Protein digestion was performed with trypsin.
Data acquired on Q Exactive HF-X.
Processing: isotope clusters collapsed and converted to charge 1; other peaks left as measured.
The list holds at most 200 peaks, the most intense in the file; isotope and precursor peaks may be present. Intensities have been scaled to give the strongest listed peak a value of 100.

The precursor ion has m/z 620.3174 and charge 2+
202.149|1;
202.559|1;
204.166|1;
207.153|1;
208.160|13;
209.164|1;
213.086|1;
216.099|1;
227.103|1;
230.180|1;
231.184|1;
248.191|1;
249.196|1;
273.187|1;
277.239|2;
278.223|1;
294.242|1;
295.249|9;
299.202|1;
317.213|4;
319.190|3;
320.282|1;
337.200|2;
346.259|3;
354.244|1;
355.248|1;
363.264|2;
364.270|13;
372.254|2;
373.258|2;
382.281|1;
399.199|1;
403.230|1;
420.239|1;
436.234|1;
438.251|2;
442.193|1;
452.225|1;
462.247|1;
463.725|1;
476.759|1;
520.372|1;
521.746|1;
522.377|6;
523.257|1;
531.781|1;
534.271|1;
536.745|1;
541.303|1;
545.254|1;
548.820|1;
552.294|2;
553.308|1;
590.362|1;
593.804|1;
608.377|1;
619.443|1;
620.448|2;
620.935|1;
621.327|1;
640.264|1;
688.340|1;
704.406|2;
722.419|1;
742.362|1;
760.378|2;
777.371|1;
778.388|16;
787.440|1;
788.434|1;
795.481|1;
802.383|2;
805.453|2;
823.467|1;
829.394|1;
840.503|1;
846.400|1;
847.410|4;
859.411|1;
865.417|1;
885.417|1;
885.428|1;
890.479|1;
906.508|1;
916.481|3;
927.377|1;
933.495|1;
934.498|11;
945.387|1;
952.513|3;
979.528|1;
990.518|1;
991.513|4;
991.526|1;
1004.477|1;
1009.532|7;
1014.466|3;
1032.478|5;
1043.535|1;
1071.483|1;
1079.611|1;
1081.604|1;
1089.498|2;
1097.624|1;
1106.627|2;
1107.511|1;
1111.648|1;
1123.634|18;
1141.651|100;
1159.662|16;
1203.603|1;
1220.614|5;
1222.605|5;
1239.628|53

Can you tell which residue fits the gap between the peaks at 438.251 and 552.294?
The residue matching the gap of 114.043 is asparagine (N), residue mass 114.043.

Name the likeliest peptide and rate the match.
R(+6.02)K(+4.03)S(+79.97)PENTEGK(+4.03) (prob. 0.99)

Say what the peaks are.
208.160 y2, 209.164 y2 iso1, 277.239 b2-H2O, 278.223 b2-NH3, 295.249 b2, 319.190 y3-H2O, 337.200 y3, 364.270 b3-H3PO4, 403.230 b7-H3PO4 2+, 420.239 y4-H2O, 438.251 y4, 442.193 int PENT, 452.225 b7 2+, 462.247 b3, 545.254 b9 2+, 552.294 y5, 590.362 b5-H3PO4, 688.340 b5, 704.406 b6-H3PO4, 760.378 y7-H2O, 778.388 y7, 802.383 b6, 805.453 b7-H3PO4, 847.410 y8-H3PO4, 885.417 b7-H2O, 927.377 y8-H2O, 934.498 b8-H3PO4, 945.387 y8, 979.528 y9-H3PO4, 991.526 b9-H3PO4, 1004.477 a8, 1014.466 b8-H2O, 1032.478 b8, 1071.483 b9-H2O, 1089.498 b9, 1239.628 precursor

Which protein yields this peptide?
High mobility group nucleosome-binding domain-containing protein 3 (HMGN3, Q15651), residues 4 to 13.

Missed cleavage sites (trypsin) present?
No missed cleavages.

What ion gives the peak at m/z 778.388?
Peak at m/z 778.388, assigned y7: the last 7 residues (PENTEGK), charge 1+.

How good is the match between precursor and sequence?
Expected m/z 620.3174; deviation -0.1 ppm.